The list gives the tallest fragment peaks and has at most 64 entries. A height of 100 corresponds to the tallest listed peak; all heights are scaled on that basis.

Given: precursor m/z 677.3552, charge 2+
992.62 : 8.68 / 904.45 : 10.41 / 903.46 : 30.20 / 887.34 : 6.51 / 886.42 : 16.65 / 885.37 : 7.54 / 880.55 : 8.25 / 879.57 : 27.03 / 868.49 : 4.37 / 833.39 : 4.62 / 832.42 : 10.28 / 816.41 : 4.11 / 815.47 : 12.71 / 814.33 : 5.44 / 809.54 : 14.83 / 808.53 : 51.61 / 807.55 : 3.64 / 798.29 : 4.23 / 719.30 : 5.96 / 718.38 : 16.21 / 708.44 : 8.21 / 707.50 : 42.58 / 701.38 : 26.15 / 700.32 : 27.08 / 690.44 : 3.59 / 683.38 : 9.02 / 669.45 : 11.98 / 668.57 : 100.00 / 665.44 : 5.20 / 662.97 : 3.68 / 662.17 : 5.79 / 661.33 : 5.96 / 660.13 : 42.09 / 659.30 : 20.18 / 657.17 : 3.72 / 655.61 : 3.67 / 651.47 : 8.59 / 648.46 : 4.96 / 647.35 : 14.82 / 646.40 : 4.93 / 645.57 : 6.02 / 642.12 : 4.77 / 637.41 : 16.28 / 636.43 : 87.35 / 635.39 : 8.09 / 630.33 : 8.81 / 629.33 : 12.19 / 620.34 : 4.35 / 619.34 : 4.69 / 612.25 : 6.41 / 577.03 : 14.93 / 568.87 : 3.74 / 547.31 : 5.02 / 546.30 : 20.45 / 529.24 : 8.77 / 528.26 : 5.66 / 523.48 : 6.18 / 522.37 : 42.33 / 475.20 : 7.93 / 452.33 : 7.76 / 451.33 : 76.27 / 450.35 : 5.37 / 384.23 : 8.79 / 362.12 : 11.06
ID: NSC[Carbamidomethyl]LATANAK[TMTpro]
Est. probability: 99%
Modified residues: carbamidomethylation on C3 and a TMTpro tag on K10 | Molecular formula: C49[13C]7H97N15[15N]2O19S | Calculated mass: 1352.7043 Da | Matched intensity: 77% | Order not fixed by the main ion series: N1-S2
Peaks accounted for:
precursor-18^2+ 668.57
y(3) 636.43
y(1) 451.33
y(5) 808.53
y(4) 707.50
y(2) 522.37
b(9) 903.46
b(7)-18 700.32
y(6) 879.57
b(5) 546.30
b(9)-17 886.42
y(3) iso1 637.41
b(7) 718.38
y(8)^2+ 577.03
y(5) iso1 809.54
b(6) 647.35
b(8)-17 815.47
b(6)-18 629.33
b(3) 362.12
b(9) iso1 904.45
b(8) 832.42
b(5)-17 529.24
y(7) 992.62
y(6) iso1 880.55
y(4) iso1 708.44
b(4) 475.20
y(1) iso1 452.33
b(9)-18 885.37
b(9)-17 iso1 887.34
y(2) iso1 523.48
b(7) iso1 719.30
b(5)-18 528.26
b(8)-18 814.33
b(5) iso1 547.31
b(6) iso1 648.46
b(8) iso1 833.39
b(8)-17 iso1 816.41

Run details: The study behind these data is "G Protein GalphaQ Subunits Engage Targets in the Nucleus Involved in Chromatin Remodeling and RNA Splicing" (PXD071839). The material is from Homo sapiens. Experimental condition: strain: HEK293A; material: cells; extract: streptavidin pulldown of biotinylated proteins; multiplexed conditions: Galphaq(Q209L)-TurboID, Galphaq(wild type)-TurboID, TurboID-CaaX control. The proteins were cleaved with trypsin. How were the spectra acquired? On Orbitrap Fusion, using CID. MS2 resolution: low (0.5 m/z tolerance).